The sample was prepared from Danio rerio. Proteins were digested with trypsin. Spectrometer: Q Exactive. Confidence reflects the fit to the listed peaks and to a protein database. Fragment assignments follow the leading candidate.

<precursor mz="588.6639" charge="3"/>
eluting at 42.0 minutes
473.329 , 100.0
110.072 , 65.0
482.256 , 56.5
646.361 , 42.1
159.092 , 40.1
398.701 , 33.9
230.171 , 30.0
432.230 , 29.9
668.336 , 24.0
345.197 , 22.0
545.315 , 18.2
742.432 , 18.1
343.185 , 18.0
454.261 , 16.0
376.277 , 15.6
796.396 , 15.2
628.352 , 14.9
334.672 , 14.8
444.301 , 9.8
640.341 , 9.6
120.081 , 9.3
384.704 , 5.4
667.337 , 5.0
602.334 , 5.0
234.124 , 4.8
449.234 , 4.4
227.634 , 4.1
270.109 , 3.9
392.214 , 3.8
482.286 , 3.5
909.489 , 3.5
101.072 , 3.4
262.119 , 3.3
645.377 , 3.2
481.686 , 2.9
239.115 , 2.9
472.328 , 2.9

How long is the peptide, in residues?
The peptide has 11 residues.

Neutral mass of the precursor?
Computed: 1762.970 Da. Method: (m/z − 1.00728) × 3.

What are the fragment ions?
y2 473.329, Imm-H 110.072, b2 482.256, Imm-W 159.092, b4^2 398.701, cleaved tag 230.171, b3 668.336, b1 345.197, y5 742.432, a2 454.261, y1 376.277, b4 796.396, y4-NH3 628.352, b3^2 334.672, a3 640.341, internal-PGD 270.109, Imm-Q 101.072, y4 645.377

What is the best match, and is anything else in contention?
{"(+229.16)-DHWQILPGDPK(+229.16)": 0.99}

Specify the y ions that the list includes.
y1, y2, y4 and y5.

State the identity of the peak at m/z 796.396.
The ion at m/z 796.396 is b4, corresponding to the first 4 residues (DHWQ), charge 1+.

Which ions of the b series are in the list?
b1, b2, b3 and b4.

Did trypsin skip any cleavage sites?
No, none.